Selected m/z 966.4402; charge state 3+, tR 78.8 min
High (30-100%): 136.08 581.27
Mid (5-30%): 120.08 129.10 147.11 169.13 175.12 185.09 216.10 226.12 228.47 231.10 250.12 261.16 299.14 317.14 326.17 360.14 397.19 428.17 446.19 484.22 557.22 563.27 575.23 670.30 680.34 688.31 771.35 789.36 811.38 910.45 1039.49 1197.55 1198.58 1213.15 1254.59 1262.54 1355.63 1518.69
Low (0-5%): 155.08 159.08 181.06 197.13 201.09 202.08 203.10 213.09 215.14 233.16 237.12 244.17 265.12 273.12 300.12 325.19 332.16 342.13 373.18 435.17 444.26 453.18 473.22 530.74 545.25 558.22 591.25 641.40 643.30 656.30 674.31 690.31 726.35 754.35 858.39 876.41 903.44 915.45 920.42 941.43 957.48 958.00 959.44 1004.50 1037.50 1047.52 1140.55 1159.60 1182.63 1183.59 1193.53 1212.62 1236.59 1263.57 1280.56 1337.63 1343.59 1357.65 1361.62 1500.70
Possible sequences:
1. SQTEEITSTTDSVYTGGTEVMVPSFCK [very strong]
Chemical formula: C122H193N29O48S2
Theoretical neutral mass: 2896.2994 Da
Error: -0.2 ppm
Intensity explained: 72%
Bond coverage: 23 of 26
From protein: E3 SUMO-protein ligase RanBP2 (RANBP2, P49792)
Measured neutral mass: 2896.299 Da
Order not fixed by the main ion series: S1-Q2, T9-D11
Fragment matches:
120.08 → immonium F
129.10 → y1-H2O
136.08 → immonium Y
147.11 → y1
159.08 → int TG
169.13 → int VP-CO
185.09 → int PS
197.13 → int VP
203.10 → int TT
213.09 → int TE-H2O
215.14 → int IT
216.10 → b2
231.10 → int TE
237.12 → int YT-CO
250.12 → y2
265.12 → int YT
299.14 → b3-H2O
300.12 → b3-NH3
317.14 → b3
332.16 → y6-NH3++
360.14 → int TEE
397.19 → y3
428.17 → b4-H2O
435.17 → int PSFC
446.19 → b4
473.22 → int TEEI
484.22 → y4
557.22 → b5-H2O
563.27 → y5-H2O
575.23 → b5
581.27 → y5
670.30 → b6-H2O
680.34 → y6
688.31 → b6
771.35 → b7-H2O
789.36 → b7
811.38 → y7
858.39 → b8-H2O
876.41 → b8
910.45 → y8
959.44 → b9-H2O
1039.49 → y9
1140.55 → y10
1193.53 → b11
1197.55 → y11
1236.59 → y12-H2O
1254.59 → y12
1262.54 → b12-H2O
1280.56 → b12
1337.63 → y13-H2O
1355.63 → y13
1361.62 → b13-H2O
1500.70 → y14-H2O
1518.69 → y14

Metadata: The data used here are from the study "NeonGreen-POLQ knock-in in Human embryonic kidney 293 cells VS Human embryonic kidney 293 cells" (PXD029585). The material is from Homo sapiens. Cleaved with trypsin. Tandem mass spectra were obtained on Orbitrap Exploris 480 by means of HCD fragmentation.